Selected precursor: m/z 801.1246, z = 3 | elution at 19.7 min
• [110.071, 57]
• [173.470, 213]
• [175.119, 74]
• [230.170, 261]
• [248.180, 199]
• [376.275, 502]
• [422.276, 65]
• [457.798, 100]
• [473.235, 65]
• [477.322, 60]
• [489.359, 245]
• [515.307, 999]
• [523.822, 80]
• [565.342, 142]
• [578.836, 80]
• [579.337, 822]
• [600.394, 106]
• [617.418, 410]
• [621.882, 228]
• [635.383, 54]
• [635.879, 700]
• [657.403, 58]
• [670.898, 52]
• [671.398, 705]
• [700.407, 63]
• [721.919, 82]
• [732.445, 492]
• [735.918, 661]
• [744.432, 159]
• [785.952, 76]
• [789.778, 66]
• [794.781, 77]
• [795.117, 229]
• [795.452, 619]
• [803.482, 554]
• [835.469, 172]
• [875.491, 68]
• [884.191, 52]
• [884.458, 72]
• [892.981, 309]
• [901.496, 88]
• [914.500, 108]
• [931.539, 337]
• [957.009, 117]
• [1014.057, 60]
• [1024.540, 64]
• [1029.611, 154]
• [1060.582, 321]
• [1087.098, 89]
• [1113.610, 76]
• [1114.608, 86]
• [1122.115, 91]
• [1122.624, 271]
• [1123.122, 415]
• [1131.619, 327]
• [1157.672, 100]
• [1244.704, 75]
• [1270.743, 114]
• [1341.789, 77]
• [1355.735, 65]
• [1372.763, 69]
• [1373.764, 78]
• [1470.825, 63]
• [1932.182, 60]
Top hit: (tmt)-K(tmt)QQADQLAEQADQLK(tmt)
Confidence: 0.99
Modified residues: a TMT 6/10/11-plex tag on the N-terminus, a TMT 6/10/11-plex tag on K1 and a TMT 6/10/11-plex tag on K15
Precursor error: -2.6 ppm
Intensity explained: 75%
From protein: Histidine--tRNA ligase, mitochondrial (CTHT_0057790, G0SCM8)
Protein positions: 490-504
Species: Chaetomium thermophilum
Observed mass: 2400.352 Da
Fragment ions:
• [110.071, 57] ?
• [173.470, 213] ?
• [175.119, 74] ?
• [230.170, 261] intact tag
• [248.180, 199] ?
• [376.275, 502] y1
• [422.276, 65] b3++
• [457.798, 100] b4++
• [473.235, 65] ?
• [477.322, 60] ?
• [489.359, 245] y2
• [515.307, 999] b5++
• [523.822, 80] ?
• [565.342, 142] ?
• [578.836, 80] ?
• [579.337, 822] b6++
• [600.394, 106] y3-NH3
• [617.418, 410] y3
• [621.882, 228] ?
• [635.383, 54] ?
• [635.879, 700] b7++
• [657.403, 58] ?
• [670.898, 52] ?
• [671.398, 705] b8++
• [700.407, 63] ?
• [721.919, 82] ?
• [732.445, 492] y4
• [735.918, 661] b9++
• [744.432, 159] ?
• [785.952, 76] ?
• [789.778, 66] ?
• [794.781, 77] ?
• [795.117, 229] precursor-H2O+++
• [795.452, 619] precursor-NH3+++
• [803.482, 554] y5
• [835.469, 172] b11++
• [875.491, 68] ?
• [884.191, 52] ?
• [884.458, 72] ?
• [892.981, 309] b12++
• [901.496, 88] ?
• [914.500, 108] ?
• [931.539, 337] y6
• [957.009, 117] b13++
• [1014.057, 60] ?
• [1024.540, 64] ?
• [1029.611, 154] b5
• [1060.582, 321] y7
• [1087.098, 89] ?
• [1113.610, 76] y8-H2O
• [1114.608, 86] y8-H2O isotope
• [1122.115, 91] ?
• [1122.624, 271] ?
• [1123.122, 415] ?
• [1131.619, 327] y8
• [1157.672, 100] b6
• [1244.704, 75] y9
• [1270.743, 114] b7
• [1341.789, 77] b8
• [1355.735, 65] y10-NH3
• [1372.763, 69] y10
• [1373.764, 78] y10 isotope
• [1470.825, 63] b9
• [1932.182, 60] ?

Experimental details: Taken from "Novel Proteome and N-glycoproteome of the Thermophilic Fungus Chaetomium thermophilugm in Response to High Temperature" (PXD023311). Organism: Thermochaetoides thermophila. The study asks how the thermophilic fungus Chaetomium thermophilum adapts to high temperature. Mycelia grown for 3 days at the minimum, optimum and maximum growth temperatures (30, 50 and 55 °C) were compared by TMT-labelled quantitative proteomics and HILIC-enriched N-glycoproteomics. The sample: strain: CGMCC 3.17990; material: mycelium; medium: CCM medium; time: 3 days growth; temperature: 30, 50 and 55 °C mixed in one TMT set; fraction: 15. The peptides result from digestion with trypsin. The peptide ions were fragmented by HCD; the mass spectrometer was Q Exactive Plus.